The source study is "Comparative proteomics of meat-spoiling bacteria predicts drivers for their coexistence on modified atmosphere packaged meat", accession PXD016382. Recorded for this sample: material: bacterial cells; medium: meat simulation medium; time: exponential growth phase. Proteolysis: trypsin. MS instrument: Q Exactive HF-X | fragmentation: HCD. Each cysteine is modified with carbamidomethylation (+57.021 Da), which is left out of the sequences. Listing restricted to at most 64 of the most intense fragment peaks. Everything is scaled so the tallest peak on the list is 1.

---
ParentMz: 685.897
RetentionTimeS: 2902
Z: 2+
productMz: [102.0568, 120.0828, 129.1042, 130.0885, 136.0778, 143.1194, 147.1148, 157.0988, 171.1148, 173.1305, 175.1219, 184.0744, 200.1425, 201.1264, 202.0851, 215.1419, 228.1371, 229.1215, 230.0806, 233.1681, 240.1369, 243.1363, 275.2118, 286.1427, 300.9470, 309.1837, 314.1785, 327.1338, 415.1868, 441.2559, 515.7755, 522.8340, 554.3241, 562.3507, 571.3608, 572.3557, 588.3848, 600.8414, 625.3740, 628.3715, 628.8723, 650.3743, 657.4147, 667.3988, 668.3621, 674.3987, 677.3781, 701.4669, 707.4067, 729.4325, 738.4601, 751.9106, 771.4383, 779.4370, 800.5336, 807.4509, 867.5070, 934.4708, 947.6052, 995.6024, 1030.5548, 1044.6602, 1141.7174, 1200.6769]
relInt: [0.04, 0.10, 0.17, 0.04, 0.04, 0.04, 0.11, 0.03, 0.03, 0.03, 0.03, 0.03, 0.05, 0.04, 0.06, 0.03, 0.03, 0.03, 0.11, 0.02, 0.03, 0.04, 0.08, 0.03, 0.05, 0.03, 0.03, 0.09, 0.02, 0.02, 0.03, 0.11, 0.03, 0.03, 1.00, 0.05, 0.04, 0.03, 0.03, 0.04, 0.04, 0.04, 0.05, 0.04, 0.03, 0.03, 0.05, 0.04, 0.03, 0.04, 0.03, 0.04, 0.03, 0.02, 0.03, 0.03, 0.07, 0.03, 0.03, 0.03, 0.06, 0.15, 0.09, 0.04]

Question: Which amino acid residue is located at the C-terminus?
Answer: Lysine (K)

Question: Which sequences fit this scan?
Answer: NDPPFVIAIEKK
How sure: 99%
Alternatives: none in contention

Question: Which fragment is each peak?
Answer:
* 571.3608 = y10^2
* 129.1042 = y1-H2O
* 1044.6602 = y9
* 147.1148 = y1
* 230.0806 = b2
* 522.8340 = y9^2
* 120.0828 = F immonium
* 1141.7174 = y10
* 327.1338 = b3
* 275.2118 = y2
* 202.0851 = a2
* 677.3781 = p-NH3^2
* 628.8723 = y11^2
* 243.1363 = IE internal
* 588.3848 = y5
* 102.0568 = E immonium
* 130.0885 = y1-NH3
* 701.4669 = y6
* 947.6052 = y8
* 800.5336 = y7
* 215.1419 = IE-CO internal
* 562.3507 = y10-H2O^2
* 441.2559 = PPFV internal

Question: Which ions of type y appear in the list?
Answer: y1, y2, y5, y6, y7, y8, y9, y10 and y11.

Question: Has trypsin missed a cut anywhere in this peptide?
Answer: Yes; the enzyme missed 1, after K11.